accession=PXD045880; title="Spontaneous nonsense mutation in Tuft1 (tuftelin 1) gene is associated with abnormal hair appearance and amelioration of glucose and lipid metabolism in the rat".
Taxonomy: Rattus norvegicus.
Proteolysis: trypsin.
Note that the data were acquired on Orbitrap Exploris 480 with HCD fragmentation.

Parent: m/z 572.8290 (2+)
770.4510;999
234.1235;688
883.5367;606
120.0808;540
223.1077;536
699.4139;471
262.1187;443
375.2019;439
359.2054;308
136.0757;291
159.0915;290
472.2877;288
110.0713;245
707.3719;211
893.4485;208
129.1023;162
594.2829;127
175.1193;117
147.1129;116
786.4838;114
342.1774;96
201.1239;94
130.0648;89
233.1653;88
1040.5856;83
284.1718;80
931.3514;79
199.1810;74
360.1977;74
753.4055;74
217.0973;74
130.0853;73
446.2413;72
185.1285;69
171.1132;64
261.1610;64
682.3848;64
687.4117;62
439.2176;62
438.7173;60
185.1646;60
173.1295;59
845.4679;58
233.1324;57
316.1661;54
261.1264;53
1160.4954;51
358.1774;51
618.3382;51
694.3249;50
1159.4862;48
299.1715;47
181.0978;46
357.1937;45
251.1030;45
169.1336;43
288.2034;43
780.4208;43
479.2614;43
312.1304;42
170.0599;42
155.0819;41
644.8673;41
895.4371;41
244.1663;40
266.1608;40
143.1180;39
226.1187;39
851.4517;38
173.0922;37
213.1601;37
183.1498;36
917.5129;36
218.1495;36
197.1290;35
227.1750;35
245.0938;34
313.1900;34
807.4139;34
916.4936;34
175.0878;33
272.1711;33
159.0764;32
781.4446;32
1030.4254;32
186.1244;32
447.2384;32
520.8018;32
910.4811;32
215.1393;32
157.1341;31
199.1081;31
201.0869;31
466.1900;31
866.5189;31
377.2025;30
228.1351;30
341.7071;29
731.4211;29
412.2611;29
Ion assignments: 175.1193 [y1]; 359.2054 [y3]; 472.2877 [y4]; 699.4139 [y6]; 770.4510 [y7]; 883.5367 [y8]; 262.1187 [b2]; 375.2019 [b3]; 446.2413 [b4]; 342.1774 [y3-NH3]; 682.3848 [y6-NH3]; 245.0938 [b2-NH3]; 357.1937 [b3-H2O]; 358.1774 [b3-NH3]; 234.1235 [a2]; 157.1341 [internal-LA-CO]; 185.1285 [internal-LA]; 185.1646 [internal-VL-CO]; 213.1601 [internal-VL]; 228.1351 [internal-QV]; 233.1653 [internal-FL-CO]; 261.1610 [internal-FL]; 299.1715 [internal-AQV]; 313.1900 [internal-LAQ]; 120.0808 [Imm-F]
Suggested sequence: NFLAQVLPSR
How sure: 99%
Error: +3.0 ppm
Bonds covered: 6 of 9
Source protein: Dimethylaniline monooxygenase [N-oxide-forming] 4 (Fmo4, Q8K4B7)
Location: 240-249
Observed mass: 1143.643 Da